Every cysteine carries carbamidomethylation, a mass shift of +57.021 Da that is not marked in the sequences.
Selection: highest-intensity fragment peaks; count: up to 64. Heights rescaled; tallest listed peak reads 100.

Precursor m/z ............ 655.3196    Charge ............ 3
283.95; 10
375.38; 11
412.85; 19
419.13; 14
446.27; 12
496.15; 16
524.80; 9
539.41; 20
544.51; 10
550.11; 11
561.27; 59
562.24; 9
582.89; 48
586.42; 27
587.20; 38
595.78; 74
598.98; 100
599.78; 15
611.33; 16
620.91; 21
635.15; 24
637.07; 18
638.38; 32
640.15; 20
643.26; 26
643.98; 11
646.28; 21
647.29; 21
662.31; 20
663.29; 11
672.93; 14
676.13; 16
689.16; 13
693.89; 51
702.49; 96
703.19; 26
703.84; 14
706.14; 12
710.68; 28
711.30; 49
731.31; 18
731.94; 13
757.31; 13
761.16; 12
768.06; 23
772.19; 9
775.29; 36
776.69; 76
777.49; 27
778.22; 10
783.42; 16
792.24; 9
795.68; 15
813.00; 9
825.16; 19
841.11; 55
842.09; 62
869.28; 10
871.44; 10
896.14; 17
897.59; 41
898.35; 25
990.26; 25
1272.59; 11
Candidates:
1. VAIEMASPFGWEHYAGAK - fairly high, 90%
Modified residues: none; Molecular formula: C91H130N22O25S; Monoisotopic mass: 1962.9298 Da; Precursor mass error: +3.6 ppm; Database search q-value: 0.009; From protein: Transketolase (C8U37_11147, A0A2T5IJH5); Protein positions: 611-628; Protein's organism: Trichococcus patagoniensis; Residues the ladder does not order: V1-A2, A6-S7, P8-W11, H13-K18
Interpreted peaks:
283.95; 10 = ?
375.38; 11 = ?
412.85; 19 = ?
419.13; 14 = ?
446.27; 12 = ?
496.15; 16 = ?
524.80; 9 = ?
539.41; 20 = ?
544.51; 10 = ?
550.11; 11 = ?
561.27; 59 = y15^3+
562.24; 9 = ?
582.89; 48 = ?
586.42; 27 = b11-H2O^2+
587.20; 38 = ?
595.78; 74 = b11^2+
598.98; 100 = y16^3+
599.78; 15 = ?
611.33; 16 = ?
620.91; 21 = ?
635.15; 24 = ?
637.07; 18 = ?
638.38; 32 = ?
640.15; 20 = ?
643.26; 26 = ?
643.98; 11 = ?
646.28; 21 = y6
647.29; 21 = ?
662.31; 20 = ?
663.29; 11 = ?
672.93; 14 = ?
676.13; 16 = ?
689.16; 13 = ?
693.89; 51 = ?
702.49; 96 = b7
703.19; 26 = ?
703.84; 14 = ?
706.14; 12 = ?
710.68; 28 = ?
711.30; 49 = y13^2+
731.31; 18 = ?
731.94; 13 = ?
757.31; 13 = y7-H2O
761.16; 12 = ?
768.06; 23 = ?
772.19; 9 = ?
775.29; 36 = y7
776.69; 76 = y14^2+
777.49; 27 = ?
778.22; 10 = ?
783.42; 16 = ?
792.24; 9 = ?
795.68; 15 = ?
813.00; 9 = ?
825.16; 19 = ?
841.11; 55 = y15^2+
842.09; 62 = ?
869.28; 10 = ?
871.44; 10 = ?
896.14; 17 = ?
897.59; 41 = y16^2+
898.35; 25 = ?
990.26; 25 = ?
1272.59; 11 = ?

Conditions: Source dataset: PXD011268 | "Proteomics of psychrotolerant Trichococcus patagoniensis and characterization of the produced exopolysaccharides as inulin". Biological source: Trichococcus patagoniensis. The sample: strain: DSM 18806T; material: cells; treatment: growth at 30 °C; extract: French press lysate, in-gel tryptic digest; fraction: gel slice a. Peptides were produced with trypsin as the protease. The peptide ions were fragmented by CID; the mass spectrometer was LTQ Orbitrap. Low-resolution MS/MS; allow 0.5 m/z on fragment masses.